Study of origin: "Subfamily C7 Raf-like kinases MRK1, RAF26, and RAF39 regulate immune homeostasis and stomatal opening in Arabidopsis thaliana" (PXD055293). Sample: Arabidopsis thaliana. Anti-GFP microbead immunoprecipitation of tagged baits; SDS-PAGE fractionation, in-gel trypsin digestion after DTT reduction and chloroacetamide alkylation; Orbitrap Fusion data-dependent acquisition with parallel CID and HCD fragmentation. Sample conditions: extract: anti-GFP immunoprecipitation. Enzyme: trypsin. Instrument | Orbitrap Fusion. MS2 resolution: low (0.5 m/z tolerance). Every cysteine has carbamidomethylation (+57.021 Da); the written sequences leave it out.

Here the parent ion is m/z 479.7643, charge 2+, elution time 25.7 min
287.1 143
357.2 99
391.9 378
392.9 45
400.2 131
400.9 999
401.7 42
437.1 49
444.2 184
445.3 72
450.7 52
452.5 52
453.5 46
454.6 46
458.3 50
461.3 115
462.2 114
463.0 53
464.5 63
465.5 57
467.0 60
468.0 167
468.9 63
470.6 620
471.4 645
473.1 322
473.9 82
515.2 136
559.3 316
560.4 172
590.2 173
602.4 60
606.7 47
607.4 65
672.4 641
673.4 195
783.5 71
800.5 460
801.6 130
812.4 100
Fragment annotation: 357.2 -> y_3 +PLK, 444.2 -> y_4 +S, 559.3 -> y_5 +D, 672.4 -> y_6 +L, 800.5 -> y_7 +Q, 400.9 -> y_7^2+, 287.1 -> b_3 +SAQ, 400.2 -> b_4 +L, 515.2 -> b_5 +D, 602.4 -> b_6 +S, 812.4 -> b_8 +PL, 783.5 -> y_7-NH3, 470.6 -> p-H2O^2+, 445.3 -> y_4 iso1, 673.4 -> y_6 iso1, 801.6 -> y_7 iso1
First choice: SAQLDSPLK, probability 0.99
Mods: none
Molecular formula: C41H71N11O15
Calculated mass: 957.5131 Da
Precursor error: +1.0 ppm
Explained intensity: 60%
Bond coverage: 6 of 8
Precursor neutral mass: 957.514 Da
Residues the ladder does not order: S1-A2, P7-L8